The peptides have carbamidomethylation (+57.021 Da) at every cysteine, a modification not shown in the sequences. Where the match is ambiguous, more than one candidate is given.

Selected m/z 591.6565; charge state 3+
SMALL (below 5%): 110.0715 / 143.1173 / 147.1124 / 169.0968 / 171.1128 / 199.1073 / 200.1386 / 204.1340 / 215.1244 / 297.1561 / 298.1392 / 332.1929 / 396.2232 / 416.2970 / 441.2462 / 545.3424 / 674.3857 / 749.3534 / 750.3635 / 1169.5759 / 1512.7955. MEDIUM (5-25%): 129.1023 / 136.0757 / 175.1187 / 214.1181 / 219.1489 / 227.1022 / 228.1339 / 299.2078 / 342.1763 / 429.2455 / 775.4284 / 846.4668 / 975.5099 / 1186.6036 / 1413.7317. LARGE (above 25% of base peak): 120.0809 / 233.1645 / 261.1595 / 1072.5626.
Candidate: IFVGGLNPEATEEKIR
Estimated probability: 0.99
Mods: none; Calculated mass: 1771.9468 Da; Explained intensity: 83%; Observed mass: 1771.948 Da; Residues whose order the peaks leave open: I1-F2, G4-L6, K14-I15
Fragment annotation: 175.1187: y1, 416.2970: y3, 545.3424: y4, 674.3857: y5, 775.4284: y6, 846.4668: y7, 975.5099: y8, 1072.5626: y9, 1186.6036: y10, 1413.7317: y13, 1512.7955: y14, 261.1595: b2, 200.1386: y3-NH3++, 1169.5759: y10-NH3, 233.1645: a2, 143.1173: internal GL-CO, 171.1128: internal GL, 199.1073: internal PE-CO, 214.1181: internal VGG, 227.1022: internal PE, 228.1339: internal LN, 298.1392: internal PEA, 342.1763: internal GGLN, 120.0809: Imm-F

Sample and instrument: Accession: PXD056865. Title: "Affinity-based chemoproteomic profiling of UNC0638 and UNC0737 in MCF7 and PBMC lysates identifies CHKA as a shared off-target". Sample: Homo sapiens. Sample conditions: strain: MCF7; material: whole cell lysate; extract: affinity pull-down on immobilised UNC0965 (biotinylated UNC0638). Proteins were digested with trypsin. Data were collected on Q Exactive. Fragments with a clear isotope pattern were recalculated as singly charged ions.